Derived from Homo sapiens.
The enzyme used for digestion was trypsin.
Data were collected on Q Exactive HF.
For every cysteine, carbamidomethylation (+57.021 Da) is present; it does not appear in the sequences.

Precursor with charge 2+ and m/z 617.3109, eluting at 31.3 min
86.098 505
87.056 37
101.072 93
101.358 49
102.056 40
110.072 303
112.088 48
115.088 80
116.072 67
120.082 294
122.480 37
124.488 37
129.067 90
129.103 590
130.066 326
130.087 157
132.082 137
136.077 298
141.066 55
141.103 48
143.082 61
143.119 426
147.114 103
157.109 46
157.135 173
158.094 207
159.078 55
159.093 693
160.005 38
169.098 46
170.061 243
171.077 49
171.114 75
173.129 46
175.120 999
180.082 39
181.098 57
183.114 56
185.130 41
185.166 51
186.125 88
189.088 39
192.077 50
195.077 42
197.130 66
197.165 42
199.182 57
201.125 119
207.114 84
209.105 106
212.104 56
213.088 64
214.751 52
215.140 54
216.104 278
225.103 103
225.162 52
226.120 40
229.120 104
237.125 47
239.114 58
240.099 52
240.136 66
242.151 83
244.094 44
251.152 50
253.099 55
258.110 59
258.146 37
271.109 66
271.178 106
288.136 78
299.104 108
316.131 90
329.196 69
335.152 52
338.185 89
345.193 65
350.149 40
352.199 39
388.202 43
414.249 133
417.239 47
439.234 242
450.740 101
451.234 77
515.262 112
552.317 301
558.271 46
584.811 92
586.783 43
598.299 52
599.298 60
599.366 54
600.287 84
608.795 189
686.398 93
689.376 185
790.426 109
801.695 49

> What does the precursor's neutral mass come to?
Take the m/z, subtract 1.00728, multiply what remains by 2, and you get 1232.607 Da.

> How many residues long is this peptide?
Peptide length = 9 residues.

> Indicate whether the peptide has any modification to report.
No reportable modification.

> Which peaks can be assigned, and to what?
175.120 [y1], 338.185 [y2], 439.234 [y3], 552.317 [y4], 689.376 [y5], 345.193 [y5++], 790.426 [y6], 316.131 [b2], 157.109 [y1-H2O], 158.094 [y1-NH3], 450.740 [y7-H2O++], 451.234 [y7-NH3++], 515.262 [y8-H2O++], 288.136 [a2], 608.795 [precursor-NH3++], 352.199 [int THL], 86.098 [imm. L/I], 101.072 [imm. Q], 102.056 [imm. E], 110.072 [imm. H], 112.088 [imm. R-NH3], 136.077 [imm. Y], 159.093 [imm. W]

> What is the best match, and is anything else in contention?
  WEQTHLTYR, near certain